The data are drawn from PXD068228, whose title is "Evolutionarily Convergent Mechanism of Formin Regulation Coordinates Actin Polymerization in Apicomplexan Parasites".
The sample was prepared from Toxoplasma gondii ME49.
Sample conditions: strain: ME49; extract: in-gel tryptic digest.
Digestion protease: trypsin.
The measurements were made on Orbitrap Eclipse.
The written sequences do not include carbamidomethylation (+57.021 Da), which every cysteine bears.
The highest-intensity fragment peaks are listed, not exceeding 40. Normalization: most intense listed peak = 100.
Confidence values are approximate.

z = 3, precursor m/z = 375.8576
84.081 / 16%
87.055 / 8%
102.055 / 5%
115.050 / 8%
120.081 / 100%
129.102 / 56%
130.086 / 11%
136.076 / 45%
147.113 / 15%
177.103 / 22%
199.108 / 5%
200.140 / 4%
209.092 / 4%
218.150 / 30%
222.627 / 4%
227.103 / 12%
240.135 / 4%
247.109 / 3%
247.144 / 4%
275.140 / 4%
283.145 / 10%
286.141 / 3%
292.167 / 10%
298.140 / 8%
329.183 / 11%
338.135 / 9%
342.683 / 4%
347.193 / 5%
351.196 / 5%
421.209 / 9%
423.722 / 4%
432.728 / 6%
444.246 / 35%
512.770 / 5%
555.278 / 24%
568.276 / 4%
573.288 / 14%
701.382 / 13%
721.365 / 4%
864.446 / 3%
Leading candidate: GGFYKEPEAK
Conf.: confident
Alternatives: none
PTMs: none
Monoisotopic mass: 1124.5502 Da
Error: +0.7 ppm
Backbone bonds with an ion: 8 of 9
From protein: Ribosomal protein RPL7 (RPL7, A0A125YUF7)
Residues: 83-92
Measured neutral mass: 1124.551 Da
Residues whose order the peaks leave open: none
Annotation:
imm(K-NH3)	84.081
a_2	87.055
imm(E)	102.055
b_2	115.050
imm(F)	120.081
y_1-H2O	129.102
y_1-NH3	130.086
imm(Y)	136.076
y_1	147.113
internal EP-CO	199.108
y_2-H2O	200.140
internal EP-H2O	209.092
y_2	218.150
y_4^2+	222.627
internal EP	227.103
internal YK	292.167
internal PEA	298.140
y_3-H2O	329.183
y_6-NH3^2+	342.683
y_3	347.193
y_6^2+	351.196
internal YKE	421.209
y_7-H2O^2+	423.722
y_7^2+	432.728
y_4	444.246
y_5-H2O	555.278
internal FYKE	568.276
y_5	573.288
y_6	701.382
y_7	864.446